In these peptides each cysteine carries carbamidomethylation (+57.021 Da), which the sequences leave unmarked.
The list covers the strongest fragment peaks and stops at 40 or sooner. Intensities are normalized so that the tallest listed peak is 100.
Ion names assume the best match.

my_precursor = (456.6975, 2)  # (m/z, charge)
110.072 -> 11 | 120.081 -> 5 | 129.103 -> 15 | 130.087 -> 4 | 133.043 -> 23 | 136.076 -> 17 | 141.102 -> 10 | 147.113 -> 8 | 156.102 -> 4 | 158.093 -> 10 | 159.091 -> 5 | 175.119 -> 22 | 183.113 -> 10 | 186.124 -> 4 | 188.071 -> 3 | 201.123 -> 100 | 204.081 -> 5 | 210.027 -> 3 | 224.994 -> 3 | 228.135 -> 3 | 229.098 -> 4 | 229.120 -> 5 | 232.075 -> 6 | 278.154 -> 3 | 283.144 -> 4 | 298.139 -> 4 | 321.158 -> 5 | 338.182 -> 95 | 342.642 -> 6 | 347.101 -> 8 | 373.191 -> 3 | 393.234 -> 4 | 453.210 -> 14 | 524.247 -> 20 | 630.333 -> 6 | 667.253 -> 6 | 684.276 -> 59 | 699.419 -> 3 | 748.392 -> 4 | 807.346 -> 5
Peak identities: 175.12: y1 +R, 338.18: y2 +Y, 453.21: y3 +D, 524.25: y4 +A, 684.28: y5 +C, 342.64: y5++, 229.12: b2 +DL, 158.09: y1-NH3, 321.16: y2-NH3, 667.25: y5-NH3, 201.12: a2, 204.08: int(CA-CO), 232.08: int(CA), 347.10: int(CAD), 133.04: Imm-C(cam), 136.08: Imm-Y
Candidates:
- DLCADYR (99%)
Theoretical neutral mass: 911.3807 Da
Backbone bonds with an ion: 5 of 6

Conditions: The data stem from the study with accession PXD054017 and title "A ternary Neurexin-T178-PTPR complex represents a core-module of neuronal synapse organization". Species in the dataset: Mus musculus and Rattus norvegicus. The protease here was trypsin.